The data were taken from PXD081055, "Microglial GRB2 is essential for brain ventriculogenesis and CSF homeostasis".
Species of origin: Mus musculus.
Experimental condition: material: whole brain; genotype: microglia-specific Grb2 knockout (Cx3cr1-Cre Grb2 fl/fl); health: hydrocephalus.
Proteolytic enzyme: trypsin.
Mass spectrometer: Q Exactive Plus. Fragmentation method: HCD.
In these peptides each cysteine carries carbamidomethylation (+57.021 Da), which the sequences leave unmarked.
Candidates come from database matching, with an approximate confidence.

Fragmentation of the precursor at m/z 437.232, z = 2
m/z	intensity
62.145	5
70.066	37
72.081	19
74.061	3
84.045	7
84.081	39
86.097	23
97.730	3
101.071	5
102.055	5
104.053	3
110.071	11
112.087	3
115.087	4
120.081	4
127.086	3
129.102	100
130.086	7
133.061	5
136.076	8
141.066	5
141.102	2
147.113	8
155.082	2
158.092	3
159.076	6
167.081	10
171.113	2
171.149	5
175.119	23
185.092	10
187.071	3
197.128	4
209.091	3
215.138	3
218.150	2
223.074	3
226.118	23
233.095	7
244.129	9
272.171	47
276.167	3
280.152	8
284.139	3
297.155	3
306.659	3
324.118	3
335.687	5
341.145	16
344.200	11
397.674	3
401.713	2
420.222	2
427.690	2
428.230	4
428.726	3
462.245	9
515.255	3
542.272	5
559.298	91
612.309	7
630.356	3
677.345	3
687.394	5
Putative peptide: ADKPWTR (prob. 99%)
PTMs: none
Chemical formula: C39H60N12O11
Matched intensity: 39%
Bonds covered: 6 of 6
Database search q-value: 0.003
Peak assignments:
  70.066 imm(P)
  74.061 imm(T)
  84.081 imm(K-NH3)
  112.087 imm(R-NH3)
  158.092 y1-NH3
  159.076 a2
  175.119 y1
  187.071 b2
  276.167 y2
  280.152 y4++
  297.155 b3-H2O
  335.687 y5-NH3++
  344.200 y5++
  401.713 y6++
  428.230 precursor-H2O++
  462.245 y3
  542.272 y4-NH3
  559.298 y4
  687.394 y5